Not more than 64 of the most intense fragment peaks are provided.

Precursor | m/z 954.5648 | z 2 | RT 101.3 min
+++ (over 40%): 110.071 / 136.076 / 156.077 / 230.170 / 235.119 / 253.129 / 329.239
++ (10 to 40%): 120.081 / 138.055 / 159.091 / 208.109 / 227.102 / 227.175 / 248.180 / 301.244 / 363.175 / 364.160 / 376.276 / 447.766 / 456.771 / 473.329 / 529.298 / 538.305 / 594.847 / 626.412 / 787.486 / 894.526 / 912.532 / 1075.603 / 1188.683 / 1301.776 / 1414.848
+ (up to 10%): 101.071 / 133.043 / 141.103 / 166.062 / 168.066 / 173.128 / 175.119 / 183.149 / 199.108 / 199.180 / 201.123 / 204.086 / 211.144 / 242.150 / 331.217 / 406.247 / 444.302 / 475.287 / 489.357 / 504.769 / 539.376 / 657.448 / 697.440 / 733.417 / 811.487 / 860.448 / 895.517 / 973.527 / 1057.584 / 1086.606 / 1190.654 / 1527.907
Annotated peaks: 156.077 is y1; 253.129 is y2; 329.239 is b1; 539.376 is b3; 626.412 is b4; 697.440 is b5; 811.487 is b6; 912.532 is b7; 1075.603 is b8; 1188.683 is b9; 1301.776 is b10; 1414.848 is b11; 235.119 is y2-18; 363.175 is y3-18; 364.160 is y3-17; 894.526 is b7-18; 895.517 is b7-17; 1057.584 is b8-18; 301.244 is a1; 173.128 is internal-LS-28; 183.149 is internal-PL-28; 199.180 is internal-LL-28; 201.123 is internal-LS; 211.144 is internal-PL; 227.175 is internal-LL; 242.150 is internal-IQ; 101.071 is immonium Q; 110.071 is immonium H; 136.076 is immonium Y; 230.170 is tag ion
Sequences that fit:
- (tmt)-VPLSANTYLLLIQPH, confident
Modified residues: a TMT 6/10/11-plex tag on the N-terminus
Elemental formula: C87[13C]4H147N20[15N]O23
Precursor mass error: +3.5 ppm
Explained intensity: 66%
Bonds covered: 12 of 14
Observed mass: 1907.115 Da

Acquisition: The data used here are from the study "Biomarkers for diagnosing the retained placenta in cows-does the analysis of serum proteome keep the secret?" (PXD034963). Taxon: Bos taurus. Sample details: material: serum; time: 12-24 h after calving; mixed groups: retained placenta and physiologic puerperium samples plus pooled internal standard. The proteins underwent trypsin digestion. Spectrometer: Q Exactive.